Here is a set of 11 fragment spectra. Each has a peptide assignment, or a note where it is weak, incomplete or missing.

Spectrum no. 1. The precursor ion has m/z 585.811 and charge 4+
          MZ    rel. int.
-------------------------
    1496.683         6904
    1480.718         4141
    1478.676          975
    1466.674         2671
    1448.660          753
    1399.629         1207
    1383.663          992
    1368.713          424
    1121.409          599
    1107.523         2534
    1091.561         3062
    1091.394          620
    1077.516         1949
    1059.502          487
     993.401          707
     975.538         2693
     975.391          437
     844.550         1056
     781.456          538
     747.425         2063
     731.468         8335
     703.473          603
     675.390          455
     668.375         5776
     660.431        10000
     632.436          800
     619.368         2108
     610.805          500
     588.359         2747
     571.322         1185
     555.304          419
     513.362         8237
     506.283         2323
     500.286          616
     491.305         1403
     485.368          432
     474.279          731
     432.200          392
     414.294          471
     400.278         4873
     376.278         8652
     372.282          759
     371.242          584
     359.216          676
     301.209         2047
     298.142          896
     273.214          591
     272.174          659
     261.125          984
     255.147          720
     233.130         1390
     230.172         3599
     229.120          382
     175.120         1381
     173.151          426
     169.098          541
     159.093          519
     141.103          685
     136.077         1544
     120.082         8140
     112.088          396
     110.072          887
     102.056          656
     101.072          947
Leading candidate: [+229.1629]-AVIFALPYEPPAESPDK[+229.1629] with a calcium ion in place of two protons (+37.947 Da) (unlocalised)
Posterior probability: 90%
Annotated peaks:
376.278 y(1)
491.305 y(2)
588.359 y(3)
675.390 y(4)
1399.629 y(10)
1496.683 y(11)
301.209 b(1)
400.278 b(2)
513.362 b(3)
660.431 b(4)
731.468 b(5)
844.550 b(6)
1368.713 b(10)
474.279 y(2)-NH3
1478.676 y(11)-H2O
273.214 a(1)
372.282 a(2)
485.368 a(3)
632.436 a(4)
703.473 a(5)
141.103 int PA-CO
169.098 int PA
233.130 int PY-CO
261.125 int PY
298.142 int PAE
102.056 imm(E)
120.082 imm(F)
136.077 imm(Y)
230.172 cleaved tag

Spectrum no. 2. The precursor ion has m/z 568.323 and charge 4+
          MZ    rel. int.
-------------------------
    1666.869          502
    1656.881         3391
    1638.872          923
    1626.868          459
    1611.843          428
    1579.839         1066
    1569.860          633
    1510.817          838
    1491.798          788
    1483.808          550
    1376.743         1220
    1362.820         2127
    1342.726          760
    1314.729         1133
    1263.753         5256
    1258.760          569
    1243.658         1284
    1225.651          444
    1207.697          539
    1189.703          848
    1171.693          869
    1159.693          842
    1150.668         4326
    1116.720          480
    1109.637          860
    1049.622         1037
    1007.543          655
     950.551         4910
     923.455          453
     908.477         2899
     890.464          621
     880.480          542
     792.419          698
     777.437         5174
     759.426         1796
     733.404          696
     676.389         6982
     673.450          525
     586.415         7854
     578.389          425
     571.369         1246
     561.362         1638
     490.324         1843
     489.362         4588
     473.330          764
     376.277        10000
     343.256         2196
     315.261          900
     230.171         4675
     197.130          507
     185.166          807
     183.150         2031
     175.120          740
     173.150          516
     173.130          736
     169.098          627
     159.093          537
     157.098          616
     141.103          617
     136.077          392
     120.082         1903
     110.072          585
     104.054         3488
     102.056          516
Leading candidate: not identified

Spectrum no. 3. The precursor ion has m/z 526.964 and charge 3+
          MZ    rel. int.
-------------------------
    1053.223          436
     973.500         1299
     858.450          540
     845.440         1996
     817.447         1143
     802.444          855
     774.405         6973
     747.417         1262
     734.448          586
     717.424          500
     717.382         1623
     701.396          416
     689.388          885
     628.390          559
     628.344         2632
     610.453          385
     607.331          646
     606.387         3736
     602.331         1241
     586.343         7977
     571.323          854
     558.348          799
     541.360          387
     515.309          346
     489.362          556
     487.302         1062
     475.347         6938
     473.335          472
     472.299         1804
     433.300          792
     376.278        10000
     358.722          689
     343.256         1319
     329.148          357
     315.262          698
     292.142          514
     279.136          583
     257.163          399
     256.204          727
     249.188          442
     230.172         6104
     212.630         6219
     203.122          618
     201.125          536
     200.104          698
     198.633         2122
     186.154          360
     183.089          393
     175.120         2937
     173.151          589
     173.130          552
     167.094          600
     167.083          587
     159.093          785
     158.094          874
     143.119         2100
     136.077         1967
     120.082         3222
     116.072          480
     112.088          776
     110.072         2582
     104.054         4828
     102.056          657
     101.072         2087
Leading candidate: [+229.1629]-LQ[+0.9840]NMGAQMVK[+229.1629]
Posterior probability: 98%
Annotated peaks:
376.278 y(1)
475.347 y(2)
606.387 y(3)
734.448 y(4)
343.256 b(1)
472.299 b(2)
586.343 b(3)
717.382 b(4)
774.405 b(5)
845.440 b(6)
973.500 b(7)
717.424 y(4)-NH3
315.262 a(1)
558.348 a(3)
689.388 a(4)
817.447 a(6)
200.104 int AQ
101.072 imm(Q)
104.054 imm(M)
230.172 cleaved tag

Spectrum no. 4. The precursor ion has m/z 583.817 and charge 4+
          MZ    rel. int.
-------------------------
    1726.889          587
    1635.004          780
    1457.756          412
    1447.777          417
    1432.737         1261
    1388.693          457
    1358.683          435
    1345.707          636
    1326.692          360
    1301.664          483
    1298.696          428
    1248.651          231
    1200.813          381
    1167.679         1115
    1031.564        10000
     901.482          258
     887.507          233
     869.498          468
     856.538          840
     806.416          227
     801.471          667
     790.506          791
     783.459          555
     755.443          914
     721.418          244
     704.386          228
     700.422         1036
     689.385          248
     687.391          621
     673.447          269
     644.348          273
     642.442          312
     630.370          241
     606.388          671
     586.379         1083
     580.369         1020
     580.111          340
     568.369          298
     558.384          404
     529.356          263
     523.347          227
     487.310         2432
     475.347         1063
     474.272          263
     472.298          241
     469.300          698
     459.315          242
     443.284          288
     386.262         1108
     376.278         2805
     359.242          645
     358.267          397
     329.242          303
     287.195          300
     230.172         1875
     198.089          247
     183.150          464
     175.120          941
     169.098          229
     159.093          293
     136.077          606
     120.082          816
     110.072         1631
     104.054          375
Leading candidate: none found

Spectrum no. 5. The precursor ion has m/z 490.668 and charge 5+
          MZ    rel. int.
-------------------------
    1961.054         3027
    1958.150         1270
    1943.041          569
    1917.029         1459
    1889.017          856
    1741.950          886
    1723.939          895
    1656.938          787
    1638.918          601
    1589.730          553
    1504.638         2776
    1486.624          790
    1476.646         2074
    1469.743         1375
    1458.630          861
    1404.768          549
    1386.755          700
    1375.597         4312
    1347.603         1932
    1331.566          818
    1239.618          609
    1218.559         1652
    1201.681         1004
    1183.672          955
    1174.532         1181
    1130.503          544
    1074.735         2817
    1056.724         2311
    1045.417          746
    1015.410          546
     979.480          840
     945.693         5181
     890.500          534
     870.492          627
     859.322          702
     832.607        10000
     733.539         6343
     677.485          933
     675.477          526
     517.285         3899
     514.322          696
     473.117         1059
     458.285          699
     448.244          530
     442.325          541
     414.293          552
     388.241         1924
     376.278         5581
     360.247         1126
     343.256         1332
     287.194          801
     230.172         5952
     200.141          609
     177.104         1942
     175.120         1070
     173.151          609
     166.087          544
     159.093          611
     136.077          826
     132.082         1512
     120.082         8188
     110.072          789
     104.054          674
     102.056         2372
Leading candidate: [+229.1629]-GTEFENSTLEEIVK[+229.1629]K[+229.1629] plus a calcium ion in place of two protons (+37.947 Da), site not determined
Posterior probability: 90%
Annotated peaks:
376.278 y(1)
733.539 y(2)
832.607 y(3)
945.693 y(4)
1074.735 y(5)
1656.938 y(10)
287.194 b(1)
388.241 b(2)
517.285 b(3)
1375.597 b(10)
1504.638 b(11)
1056.724 y(5)-H2O
1638.918 y(10)-H2O
1486.624 b(11)-H2O
360.247 a(2)
1347.603 a(10)
1476.646 a(11)
102.056 imm(E)
120.082 imm(F)
230.172 cleaved tag

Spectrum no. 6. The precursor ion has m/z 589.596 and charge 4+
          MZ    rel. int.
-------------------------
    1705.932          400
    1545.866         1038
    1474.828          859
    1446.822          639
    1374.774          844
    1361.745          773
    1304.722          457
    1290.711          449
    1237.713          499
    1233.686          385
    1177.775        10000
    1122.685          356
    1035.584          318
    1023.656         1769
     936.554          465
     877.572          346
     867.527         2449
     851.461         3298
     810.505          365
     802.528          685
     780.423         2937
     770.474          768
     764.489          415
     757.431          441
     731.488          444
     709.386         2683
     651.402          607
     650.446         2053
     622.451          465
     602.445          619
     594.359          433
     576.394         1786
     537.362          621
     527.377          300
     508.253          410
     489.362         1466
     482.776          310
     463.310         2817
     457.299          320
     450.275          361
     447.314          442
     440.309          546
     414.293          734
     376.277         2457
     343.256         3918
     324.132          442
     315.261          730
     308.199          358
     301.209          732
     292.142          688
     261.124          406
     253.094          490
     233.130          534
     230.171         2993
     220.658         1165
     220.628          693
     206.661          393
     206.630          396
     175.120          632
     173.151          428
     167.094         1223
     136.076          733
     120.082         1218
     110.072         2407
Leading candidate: [+229.1629]-LPPLPYAHDALAPH[+57.0215]ISK[+229.1629]
Posterior probability: 75%
Annotated peaks:
376.277 y(1)
463.310 y(2)
576.394 y(3)
770.474 y(4)
867.527 y(5)
1122.685 y(8)
1237.713 y(9)
1374.774 y(10)
1705.932 y(13)
343.256 b(1)
440.309 b(2)
537.362 b(3)
650.446 b(4)
1233.686 b(9)
1304.722 b(10)
315.261 a(1)
622.451 a(4)
308.199 int PPL
324.132 int AHD
110.072 imm(H)
136.076 imm(Y)
230.171 cleaved tag

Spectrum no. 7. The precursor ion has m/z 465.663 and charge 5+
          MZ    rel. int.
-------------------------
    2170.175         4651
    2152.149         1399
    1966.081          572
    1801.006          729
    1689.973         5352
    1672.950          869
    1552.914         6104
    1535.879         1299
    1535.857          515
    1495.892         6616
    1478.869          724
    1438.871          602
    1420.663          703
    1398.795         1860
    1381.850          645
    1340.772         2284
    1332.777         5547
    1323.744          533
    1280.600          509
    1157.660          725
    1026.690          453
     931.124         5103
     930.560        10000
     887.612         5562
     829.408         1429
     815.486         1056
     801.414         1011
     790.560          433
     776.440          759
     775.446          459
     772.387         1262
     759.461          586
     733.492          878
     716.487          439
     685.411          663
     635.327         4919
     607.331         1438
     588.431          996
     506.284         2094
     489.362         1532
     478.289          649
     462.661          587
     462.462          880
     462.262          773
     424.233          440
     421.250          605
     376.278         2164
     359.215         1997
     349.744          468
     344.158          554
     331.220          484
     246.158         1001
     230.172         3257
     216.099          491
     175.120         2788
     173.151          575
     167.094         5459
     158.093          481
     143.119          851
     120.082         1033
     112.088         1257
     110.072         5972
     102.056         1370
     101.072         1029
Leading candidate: no confident match

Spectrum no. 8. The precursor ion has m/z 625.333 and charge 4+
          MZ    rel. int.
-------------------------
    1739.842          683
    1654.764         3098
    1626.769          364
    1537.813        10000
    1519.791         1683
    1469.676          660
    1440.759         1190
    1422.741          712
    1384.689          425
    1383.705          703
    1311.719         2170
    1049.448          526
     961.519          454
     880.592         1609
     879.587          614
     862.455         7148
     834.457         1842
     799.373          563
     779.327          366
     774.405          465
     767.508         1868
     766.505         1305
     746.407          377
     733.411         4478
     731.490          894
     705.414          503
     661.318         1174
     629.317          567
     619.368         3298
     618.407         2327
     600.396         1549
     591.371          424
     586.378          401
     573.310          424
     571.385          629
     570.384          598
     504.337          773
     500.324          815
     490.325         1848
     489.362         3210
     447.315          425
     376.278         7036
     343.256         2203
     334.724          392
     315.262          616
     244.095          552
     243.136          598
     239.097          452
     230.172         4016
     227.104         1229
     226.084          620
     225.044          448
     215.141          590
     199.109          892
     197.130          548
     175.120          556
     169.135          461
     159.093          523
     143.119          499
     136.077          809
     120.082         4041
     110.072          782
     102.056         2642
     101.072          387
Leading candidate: [+229.1629]-LFENEVPEMEQGLLEIK[+229.1629] plus a sodium ion in place of a proton (+21.982 Da), site not determined
Posterior probability: 90%
Annotated peaks:
376.278 y(1)
489.362 y(2)
618.407 y(3)
731.490 y(4)
1440.759 y(10)
1537.813 y(11)
343.256 b(1)
490.325 b(2)
619.368 b(3)
733.411 b(4)
862.455 b(5)
961.519 b(6)
1469.676 b(10)
1654.764 b(12)
600.396 y(3)-H2O
1422.741 y(10)-H2O
315.262 a(1)
591.371 a(3)
705.414 a(4)
834.457 a(5)
1626.769 a(12)
169.135 int VP-CO
197.130 int VP
215.141 int LE-CO
226.084 int EN-H2O
243.136 int LE
244.095 int EN
101.072 imm(Q)
102.056 imm(E)
120.082 imm(F)
230.172 cleaved tag

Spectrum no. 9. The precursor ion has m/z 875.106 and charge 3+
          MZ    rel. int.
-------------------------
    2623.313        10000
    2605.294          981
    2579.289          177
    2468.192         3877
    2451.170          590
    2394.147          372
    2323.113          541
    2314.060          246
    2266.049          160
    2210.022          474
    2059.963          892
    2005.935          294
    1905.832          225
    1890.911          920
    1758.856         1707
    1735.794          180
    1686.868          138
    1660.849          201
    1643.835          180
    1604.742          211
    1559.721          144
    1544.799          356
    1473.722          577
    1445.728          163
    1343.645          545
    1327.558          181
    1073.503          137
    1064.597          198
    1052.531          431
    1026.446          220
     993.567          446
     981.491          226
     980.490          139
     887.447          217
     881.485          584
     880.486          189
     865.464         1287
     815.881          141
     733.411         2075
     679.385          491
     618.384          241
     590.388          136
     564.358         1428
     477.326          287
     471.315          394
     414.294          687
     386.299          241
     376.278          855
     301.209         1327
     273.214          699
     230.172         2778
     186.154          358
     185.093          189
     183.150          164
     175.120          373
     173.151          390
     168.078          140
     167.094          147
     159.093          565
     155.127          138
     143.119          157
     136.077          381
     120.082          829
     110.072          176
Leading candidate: no reliable match

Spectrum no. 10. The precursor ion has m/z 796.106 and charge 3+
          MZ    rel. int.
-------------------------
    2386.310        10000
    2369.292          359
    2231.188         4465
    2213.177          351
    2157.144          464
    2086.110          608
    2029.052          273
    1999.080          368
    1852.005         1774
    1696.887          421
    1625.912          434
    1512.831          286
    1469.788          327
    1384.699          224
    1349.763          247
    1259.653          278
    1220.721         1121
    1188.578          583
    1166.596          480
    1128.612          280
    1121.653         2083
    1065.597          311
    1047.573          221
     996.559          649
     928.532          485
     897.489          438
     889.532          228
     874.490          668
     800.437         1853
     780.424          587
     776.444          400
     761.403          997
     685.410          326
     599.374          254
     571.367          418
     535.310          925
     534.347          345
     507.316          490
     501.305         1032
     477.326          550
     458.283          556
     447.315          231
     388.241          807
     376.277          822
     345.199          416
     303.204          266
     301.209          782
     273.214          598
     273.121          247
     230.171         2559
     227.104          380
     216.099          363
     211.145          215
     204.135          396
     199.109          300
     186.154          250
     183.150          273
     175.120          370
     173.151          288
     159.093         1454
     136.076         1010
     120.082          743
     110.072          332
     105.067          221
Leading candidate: no reliable match

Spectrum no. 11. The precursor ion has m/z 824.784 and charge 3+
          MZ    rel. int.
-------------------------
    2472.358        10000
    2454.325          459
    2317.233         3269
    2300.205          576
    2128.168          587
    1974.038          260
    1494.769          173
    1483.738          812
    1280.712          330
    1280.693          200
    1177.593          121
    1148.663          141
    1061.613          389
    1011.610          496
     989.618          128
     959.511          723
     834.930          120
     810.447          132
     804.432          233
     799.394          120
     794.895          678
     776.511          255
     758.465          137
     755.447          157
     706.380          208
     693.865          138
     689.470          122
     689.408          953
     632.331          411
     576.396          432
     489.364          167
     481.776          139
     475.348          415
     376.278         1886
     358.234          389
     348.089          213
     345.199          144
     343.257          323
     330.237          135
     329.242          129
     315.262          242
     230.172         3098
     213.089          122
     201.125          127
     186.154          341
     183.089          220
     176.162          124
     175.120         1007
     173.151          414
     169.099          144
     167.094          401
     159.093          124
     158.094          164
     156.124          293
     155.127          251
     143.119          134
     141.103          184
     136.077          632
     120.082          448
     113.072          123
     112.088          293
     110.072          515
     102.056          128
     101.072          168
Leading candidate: [+229.1629]-DK[+229.1629]EMVMPGDNVSITVK[+229.1629], carrying a sodium ion in place of a proton (+21.982 Da) at an undetermined site
Posterior probability: 90%
Annotated peaks:
376.278 y(1)
475.348 y(2)
576.396 y(3)
776.511 y(5)
989.618 y(7)
1280.712 y(10)
706.380 y(11)²⁺
2128.168 y(15)
345.199 b(1)
481.776 b(4)²⁺
1061.613 b(5)
1483.738 b(9)
799.394 b(10)²⁺
2472.358 precursor
102.056 imm(E)
230.172 cleaved tag

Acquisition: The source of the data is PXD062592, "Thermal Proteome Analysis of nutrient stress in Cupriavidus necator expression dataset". The origin of the sample is Cupriavidus necator H16. Digestion of the proteins employed trypsin. Which instrument? Q Exactive. Fragments with a clear isotope pattern were recalculated as singly charged ions.